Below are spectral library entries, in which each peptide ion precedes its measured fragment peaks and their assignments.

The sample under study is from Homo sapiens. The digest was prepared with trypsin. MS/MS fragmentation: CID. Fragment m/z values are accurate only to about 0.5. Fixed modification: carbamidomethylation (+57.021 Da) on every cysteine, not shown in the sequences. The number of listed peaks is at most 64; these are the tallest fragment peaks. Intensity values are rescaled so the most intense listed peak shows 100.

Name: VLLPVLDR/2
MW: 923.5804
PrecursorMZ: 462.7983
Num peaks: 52
185.1 13 a2+
187.1 2
213.2 37 b2+
214.2 3
279.2 1
281.2 11
298.2 2
300.2 6 y5++
326.2 38 b3+
327.2 4
332.9 2
356.8 32 y6++
357.9 1
367.2 1
371.0 1
384.6 1
391.1 1
403.3 2 y3+
414.3 1
417.2 2
418.8 1
420.1 1
423.5 2
427.3 1
430.3 1
433.1 2
442.1 1
444.1 1
445.1 10
446.1 18
448.2 1
450.6 1
452.5 2
453.9 7 p-H2O++
454.8 2
457.0 3
497.9 1
502.2 1
504.2 2
522.5 2
550.4 2
576.4 1
586.6 4
587.6 1
593.6 1
599.4 100 y5+
600.3 21 y5+ 13C
635.4 1
664.3 2
712.4 45 y6+
713.4 10 y6+ 13C
825.5 1
ID confidence: 99%

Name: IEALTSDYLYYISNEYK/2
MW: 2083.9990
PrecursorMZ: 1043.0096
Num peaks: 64
640.4 59 y5+
753.4 44 y6+
767.3 62
894.1 28
913.3 25
916.5 88 y7+
934.1 29
935.5 27
936.5 23
942.6 21
944.5 21
953.2 29
955.3 20
961.9 31
965.5 19
969.6 19
970.4 33
971.4 87
972.7 22
977.3 23
981.7 24
985.0 23
986.2 23
988.7 38
994.5 19
998.3 29
999.5 22
1000.7 23
1004.8 30
1006.5 43 b9+
1007.4 33 b9+ 13C
1011.3 19
1012.3 45
1013.4 22
1015.7 27
1016.8 45
1017.8 19
1018.8 22
1019.9 21
1020.8 26
1022.9 46
1023.7 19
1025.0 100
1028.0 42
1030.8 37
1031.6 31
1079.5 74 y8+
1150.3 65
1151.3 56
1160.2 22
1169.6 45 b10+
1173.2 22
1192.6 37 y9+
1222.4 21
1284.9 54
1332.6 30 b11+
1355.8 84 y10+
1356.6 33 y10+ 13C
1445.7 31 b12+
1456.3 24
1457.3 24
1470.6 19 y11+
1557.7 31 y12+
1658.7 27 y13+
ID confidence: 99%

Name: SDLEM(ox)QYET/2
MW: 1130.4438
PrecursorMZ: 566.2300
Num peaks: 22
226.2 1
244.2 1
262.2 6
263.2 4
375.3 3
376.3 5
377.2 2
505.2 1
506.7 2
522.3 5 y4-H2O+
523.4 100
540.3 2
548.3 5
549.3 48
550.2 2
557.4 22 p-H2O++
592.3 1 b5+
632.6 2
720.3 2 b6+
747.6 2
883.4 1 b7+
1012.4 4 b8+
ID confidence: 99%